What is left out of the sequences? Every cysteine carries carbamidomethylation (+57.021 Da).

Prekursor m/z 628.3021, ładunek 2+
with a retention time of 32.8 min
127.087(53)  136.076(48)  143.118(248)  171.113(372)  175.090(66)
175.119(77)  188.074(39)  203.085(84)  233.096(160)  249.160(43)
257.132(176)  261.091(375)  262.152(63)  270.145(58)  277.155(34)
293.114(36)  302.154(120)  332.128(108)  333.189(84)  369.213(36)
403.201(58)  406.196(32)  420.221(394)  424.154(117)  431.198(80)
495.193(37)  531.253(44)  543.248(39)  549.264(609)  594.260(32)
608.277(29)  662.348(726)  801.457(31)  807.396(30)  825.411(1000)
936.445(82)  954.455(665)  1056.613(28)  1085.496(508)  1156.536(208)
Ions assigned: y1+ (175.12) | y2+ (262.15) | y3+ (333.19) | y4+ (420.22) | y5+ (549.26) | y6+ (662.35) | y7+ (825.41) | y8+ (954.46) | y9+ (1085.50) | y9++ (543.25) | y10+ (1156.54) | b2+ (171.11) | b3+ (302.15) | b4+ (431.20) | b5+ (594.26) | y5-H2O+ (531.25) | y7-H2O+ (807.40) | y8-H2O+ (936.45) | a2+ (143.12) | a4+ (403.20) | AM-CO internal (175.09) | AM internal (203.09) | ME-CO internal (233.10) | YL-CO internal (249.16) | ME internal (261.09) | YL internal (277.16) | EY internal (293.11) | AME internal (332.13) | EYL internal (406.20) | MEY internal (424.15) | AMEY internal (495.19) | imm Y (136.08)
Candidates, best first:
1. VAMEYLQ[Deamidated]SASR, secure, 99%
Modified residues: deamidation on Q7 | Molecular formula: C53H86N14O19S | Calculated mass: 1254.5914 Da | Precursor mass error: -1.4 ppm | Organism: Homo sapiens | Neutral mass: 1254.590 Da

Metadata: The sample comes from Homo sapiens. Digestion was done with trypsin. For these spectra the fragmentation method was HCD.